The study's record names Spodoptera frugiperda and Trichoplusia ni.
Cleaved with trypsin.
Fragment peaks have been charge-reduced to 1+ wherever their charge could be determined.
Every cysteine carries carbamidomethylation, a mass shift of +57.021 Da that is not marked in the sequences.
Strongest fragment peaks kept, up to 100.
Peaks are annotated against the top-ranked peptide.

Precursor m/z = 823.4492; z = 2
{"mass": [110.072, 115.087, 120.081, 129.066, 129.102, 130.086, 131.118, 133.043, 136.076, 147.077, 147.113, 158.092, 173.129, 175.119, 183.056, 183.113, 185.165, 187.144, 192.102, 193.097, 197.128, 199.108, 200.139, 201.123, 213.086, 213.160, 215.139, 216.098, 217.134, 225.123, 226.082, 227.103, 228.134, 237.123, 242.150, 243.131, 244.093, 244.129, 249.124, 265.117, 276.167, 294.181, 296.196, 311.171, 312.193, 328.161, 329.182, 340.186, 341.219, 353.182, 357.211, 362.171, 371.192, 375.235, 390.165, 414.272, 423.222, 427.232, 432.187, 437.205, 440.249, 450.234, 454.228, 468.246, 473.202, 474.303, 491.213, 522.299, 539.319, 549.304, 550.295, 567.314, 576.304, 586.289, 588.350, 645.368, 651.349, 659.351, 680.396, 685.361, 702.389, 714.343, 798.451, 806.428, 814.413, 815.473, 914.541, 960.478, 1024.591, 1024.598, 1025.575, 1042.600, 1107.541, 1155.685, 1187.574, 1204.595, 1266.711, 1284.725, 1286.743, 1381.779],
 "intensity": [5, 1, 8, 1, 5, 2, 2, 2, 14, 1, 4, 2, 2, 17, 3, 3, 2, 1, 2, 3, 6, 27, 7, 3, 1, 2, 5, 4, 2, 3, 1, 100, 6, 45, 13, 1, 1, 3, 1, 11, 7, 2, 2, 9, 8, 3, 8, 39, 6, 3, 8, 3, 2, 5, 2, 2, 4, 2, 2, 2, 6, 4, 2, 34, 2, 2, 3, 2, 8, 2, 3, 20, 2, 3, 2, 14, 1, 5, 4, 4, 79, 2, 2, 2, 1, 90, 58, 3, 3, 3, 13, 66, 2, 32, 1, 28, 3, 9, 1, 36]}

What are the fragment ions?
imm. Y at 136.076, y1-17 at 158.092, internal-VT-28 at 173.129, y1 at 175.119, internal-VT-18 at 183.113, internal-VI-28 at 185.165, internal-PE-28 at 199.108, internal-QV-28 at 200.139, internal-VT at 201.123, internal-VI at 213.160, internal-PE at 227.103, internal-QV at 228.134, a2 at 237.123, internal-IQ at 242.150, b2 at 265.117, y2 at 276.167, internal-GGNV at 328.161, internal-PEI at 340.186, internal-IQV at 341.219, internal-EIQ-18 at 353.182, b3 at 362.171, internal-EIQ at 371.192, y3 at 375.235, internal-YPE at 390.165, internal-PEIQ at 468.246, b4-18 at 473.202, y4 at 474.303, b4 at 491.213, internal-PEIQV at 567.314, b5-18 at 586.289, y5 at 588.350, y6 at 645.368, internal-PEIQVI at 680.396, y7-17 at 685.361, y7 at 702.389, b6-18 at 714.343, y8-17 at 798.451, y8 at 815.473, y9 at 914.541, y10-18 at 1024.591, y10-17 at 1025.575, y10 at 1042.600, y11 at 1155.685, y12-18 at 1266.711, y12 at 1284.725, y13 at 1381.779

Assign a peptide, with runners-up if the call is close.
TYPEIQVIGGNVVTR
How sure: firm

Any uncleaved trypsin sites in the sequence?
None were missed.

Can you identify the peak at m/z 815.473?
At m/z 815.473: y8, corresponding to the last 8 residues (IGGNVVTR), charge 1+.